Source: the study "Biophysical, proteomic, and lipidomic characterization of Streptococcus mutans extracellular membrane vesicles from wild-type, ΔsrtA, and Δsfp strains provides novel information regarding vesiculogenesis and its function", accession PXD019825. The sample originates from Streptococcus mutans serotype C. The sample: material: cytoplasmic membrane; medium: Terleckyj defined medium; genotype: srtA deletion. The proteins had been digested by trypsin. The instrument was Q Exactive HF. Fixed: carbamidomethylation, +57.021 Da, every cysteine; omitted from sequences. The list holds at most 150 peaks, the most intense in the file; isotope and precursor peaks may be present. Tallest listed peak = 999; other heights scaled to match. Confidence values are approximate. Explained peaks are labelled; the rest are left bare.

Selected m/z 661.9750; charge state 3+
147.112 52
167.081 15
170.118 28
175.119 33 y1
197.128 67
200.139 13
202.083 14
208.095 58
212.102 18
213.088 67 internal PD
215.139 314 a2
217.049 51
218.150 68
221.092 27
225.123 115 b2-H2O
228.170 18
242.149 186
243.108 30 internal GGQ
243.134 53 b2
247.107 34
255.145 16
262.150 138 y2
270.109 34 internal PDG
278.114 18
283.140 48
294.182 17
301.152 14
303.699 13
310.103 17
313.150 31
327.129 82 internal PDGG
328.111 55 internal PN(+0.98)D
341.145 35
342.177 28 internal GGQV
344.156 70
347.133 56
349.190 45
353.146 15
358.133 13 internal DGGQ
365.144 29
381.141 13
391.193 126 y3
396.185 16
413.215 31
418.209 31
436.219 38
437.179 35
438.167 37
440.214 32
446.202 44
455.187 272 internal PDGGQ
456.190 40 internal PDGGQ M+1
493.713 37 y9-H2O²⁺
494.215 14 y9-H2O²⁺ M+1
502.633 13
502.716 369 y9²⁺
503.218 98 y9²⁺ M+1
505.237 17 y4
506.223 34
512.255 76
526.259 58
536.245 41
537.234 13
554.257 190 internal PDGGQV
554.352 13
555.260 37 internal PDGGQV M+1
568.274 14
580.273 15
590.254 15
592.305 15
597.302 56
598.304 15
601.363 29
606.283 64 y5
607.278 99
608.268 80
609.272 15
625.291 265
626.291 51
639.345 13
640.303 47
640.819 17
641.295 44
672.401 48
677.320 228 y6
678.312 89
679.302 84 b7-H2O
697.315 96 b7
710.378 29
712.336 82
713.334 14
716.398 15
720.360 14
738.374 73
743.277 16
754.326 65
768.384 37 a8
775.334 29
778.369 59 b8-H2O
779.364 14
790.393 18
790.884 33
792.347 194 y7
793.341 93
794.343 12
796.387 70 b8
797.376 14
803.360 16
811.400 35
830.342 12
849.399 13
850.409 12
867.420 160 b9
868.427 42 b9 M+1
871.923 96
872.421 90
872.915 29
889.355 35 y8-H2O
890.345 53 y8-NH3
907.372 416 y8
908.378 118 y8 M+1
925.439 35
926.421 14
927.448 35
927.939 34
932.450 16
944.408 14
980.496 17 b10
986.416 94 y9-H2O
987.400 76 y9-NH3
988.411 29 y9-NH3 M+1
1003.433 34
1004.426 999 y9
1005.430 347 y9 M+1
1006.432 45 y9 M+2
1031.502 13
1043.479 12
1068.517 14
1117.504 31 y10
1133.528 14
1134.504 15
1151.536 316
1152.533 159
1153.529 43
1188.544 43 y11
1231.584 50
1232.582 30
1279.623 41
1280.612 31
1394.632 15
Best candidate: EIPDGGQVAIPN(+0.98)DATNESR
Conf.: confident
PTMs: deamidation on N12; Elemental formula: C81H130N24O34; Matched intensity: 56%; Bond coverage: 13 of 18; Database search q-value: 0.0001; Protein: Lipoprotein (IGS65_008920, A0AAX1K2N1); Organism: Streptococcus mutans